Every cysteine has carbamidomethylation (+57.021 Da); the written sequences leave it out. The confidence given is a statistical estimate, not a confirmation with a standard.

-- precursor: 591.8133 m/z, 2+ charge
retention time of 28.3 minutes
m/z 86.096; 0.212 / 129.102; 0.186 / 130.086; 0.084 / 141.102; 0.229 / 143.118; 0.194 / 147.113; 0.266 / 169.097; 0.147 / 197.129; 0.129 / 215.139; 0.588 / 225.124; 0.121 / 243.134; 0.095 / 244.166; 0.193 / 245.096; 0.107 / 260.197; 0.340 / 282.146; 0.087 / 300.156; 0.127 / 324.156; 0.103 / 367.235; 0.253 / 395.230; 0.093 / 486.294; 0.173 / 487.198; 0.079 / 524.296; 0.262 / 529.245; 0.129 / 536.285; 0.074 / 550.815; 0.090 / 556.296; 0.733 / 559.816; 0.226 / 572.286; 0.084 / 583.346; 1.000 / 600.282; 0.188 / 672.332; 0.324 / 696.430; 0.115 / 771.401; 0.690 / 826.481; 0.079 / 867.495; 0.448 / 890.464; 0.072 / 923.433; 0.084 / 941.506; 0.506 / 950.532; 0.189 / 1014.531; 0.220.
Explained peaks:
147.113  y1
260.197  y2
486.294  y4
583.346  y5
696.430  y6
867.495  y8
1014.531  y9
556.296  y10(2+)
169.097  b2
487.198  b5
600.282  b6
923.433  b9
129.102  y1-H2O
130.086  y1-NH3
950.532  y9-CH4SO
524.296  y10-CH4SO(2+)
536.285  b6-CH4SO
141.102  a2
572.286  a6
559.816  precursor-CH4SO(2+)
245.096  internal-PM[Oxidation]
324.156  internal-PPE
529.245  internal-PM[Oxidation]GNL
86.096  imm. L/I
Candidates, best first:
1. APM[Oxidation]GNLPPELK (99%)
PTMs: oxidation on M3 | Elemental formula: C52H87N13O16S | Calculated mass: 1181.6114 Da | Share of listed intensity explained: 61% | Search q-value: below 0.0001 | Precursor neutral mass: 1181.612 Da | Residues the ladder does not order: G4-N5, P8-E9
Another precursor seems to contribute: EIGIVDQNAPK, charge 2, m/z 592.32; its peaks: b2 243.134, y2 244.166, b3 300.156, y6 672.332, y7 771.401, y9 941.506

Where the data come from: The sample was prepared from Prevotella intermedia ATCC 25611 = DSM 20706. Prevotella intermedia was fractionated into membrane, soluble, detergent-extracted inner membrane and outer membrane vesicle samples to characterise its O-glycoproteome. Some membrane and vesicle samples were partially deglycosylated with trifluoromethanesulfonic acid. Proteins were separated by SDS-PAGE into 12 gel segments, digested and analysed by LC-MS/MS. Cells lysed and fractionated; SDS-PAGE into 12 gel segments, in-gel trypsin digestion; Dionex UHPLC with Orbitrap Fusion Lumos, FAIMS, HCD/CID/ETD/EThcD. Conditions of this sample: strain: ATCC 25611. Cleavage enzyme: trypsin. Instrument: Orbitrap Fusion Lumos.